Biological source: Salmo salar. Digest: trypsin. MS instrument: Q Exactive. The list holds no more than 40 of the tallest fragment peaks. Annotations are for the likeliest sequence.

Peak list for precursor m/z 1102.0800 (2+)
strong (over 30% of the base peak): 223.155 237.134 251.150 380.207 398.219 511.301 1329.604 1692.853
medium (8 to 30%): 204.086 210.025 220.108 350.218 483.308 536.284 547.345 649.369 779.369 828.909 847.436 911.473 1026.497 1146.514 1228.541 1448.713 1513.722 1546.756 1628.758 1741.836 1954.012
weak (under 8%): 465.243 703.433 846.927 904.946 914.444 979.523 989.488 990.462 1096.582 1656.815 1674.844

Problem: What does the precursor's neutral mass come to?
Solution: Evaluating 2 × (m/z − 1.00728) gives 2202.145 Da.

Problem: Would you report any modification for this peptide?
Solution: No, nothing to report.

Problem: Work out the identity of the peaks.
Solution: a2 223.16, b2 251.15, b3-H2O 380.21, b3 398.22, a4 483.31, b4 511.30, y5 547.35, y7 703.43, b13^2 779.37, b14^2 828.91, y15^2 846.93, y15^2 13C 847.44, b16-NH3^2 914.44, b8 979.52, y10 1096.58, y13 1448.71, b14 1656.82, y15-H2O 1674.84, y15 1692.85

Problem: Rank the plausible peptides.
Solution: HIFLPFSHQTEYGVSTLVK
How sure: 99%

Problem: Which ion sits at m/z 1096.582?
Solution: For m/z 1096.582, the assignment is y10: the last 10 residues (TEYGVSTLVK), charge 1+.

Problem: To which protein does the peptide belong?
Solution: Apolipoprotein B-100 (LOC106571178, A0A1S3M854), residues 254 to 272.

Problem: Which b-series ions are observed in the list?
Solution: b2, b3, b4, b8, b13 and b14.